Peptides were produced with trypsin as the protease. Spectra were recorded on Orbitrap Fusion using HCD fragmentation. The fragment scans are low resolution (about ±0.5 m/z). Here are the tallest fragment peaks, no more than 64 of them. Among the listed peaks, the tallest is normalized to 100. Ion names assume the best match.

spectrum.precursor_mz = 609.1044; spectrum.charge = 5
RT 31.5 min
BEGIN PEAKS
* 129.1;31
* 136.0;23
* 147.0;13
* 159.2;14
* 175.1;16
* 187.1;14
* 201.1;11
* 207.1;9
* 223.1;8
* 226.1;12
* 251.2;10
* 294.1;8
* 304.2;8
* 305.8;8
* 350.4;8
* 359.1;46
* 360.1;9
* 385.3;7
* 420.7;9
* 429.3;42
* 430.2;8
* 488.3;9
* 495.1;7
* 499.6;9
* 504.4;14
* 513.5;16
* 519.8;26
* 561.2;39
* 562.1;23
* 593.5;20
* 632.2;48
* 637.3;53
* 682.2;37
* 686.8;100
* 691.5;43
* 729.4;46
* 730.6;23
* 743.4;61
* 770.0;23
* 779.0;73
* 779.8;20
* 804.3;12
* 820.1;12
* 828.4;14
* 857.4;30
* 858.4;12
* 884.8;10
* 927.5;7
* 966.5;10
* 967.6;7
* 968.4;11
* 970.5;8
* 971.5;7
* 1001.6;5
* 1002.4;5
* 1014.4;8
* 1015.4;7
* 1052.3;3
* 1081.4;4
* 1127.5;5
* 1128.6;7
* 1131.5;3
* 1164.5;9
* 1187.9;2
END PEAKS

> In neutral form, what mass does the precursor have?
A neutral mass of 3040.486 Da follows from (m/z − 1.00728) × 5.

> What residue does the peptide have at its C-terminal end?
That is arginine (R).

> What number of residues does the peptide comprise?
28 residues in total.

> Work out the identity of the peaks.
b12++ or y20+++ at 686.8, y15++ at 779.0, b13++ at 743.4, b11++ at 637.3, y6 at 632.2, b3 at 359.1, b20+++ at 729.4, b19+++ at 691.5, y8++ at 429.3, y5 at 561.2, a1 at 129.1, y8 at 857.4, y15+++ at 519.8, y15-H2O++ at 770.0, y1 at 175.1, Imm-W at 159.2, b7 at 828.4, y8 13C at 858.4, b2-H2O at 226.1, b22+++ at 804.3, b18++ at 968.4, y17++ at 884.8, b8-H2O at 966.5, b3 13C at 360.1, y11 at 1164.5, b6++ at 350.4, y2 at 304.2, y9 at 970.5, b8-H2O 13C at 967.6

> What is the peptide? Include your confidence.
RSDPGWERSDSVLPASHGHLPQAGSLER 99%

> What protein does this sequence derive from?
Misshapen-like kinase 1 (Mink1, Q9JM52), residues 705 to 732.

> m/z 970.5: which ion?
The signal at m/z 970.5 is annotated y9: the last 9 residues (LPQAGSLER), charge 1+.

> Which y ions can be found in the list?
y1, y2, y5, y6, y8, y9, y11, y15 and y17.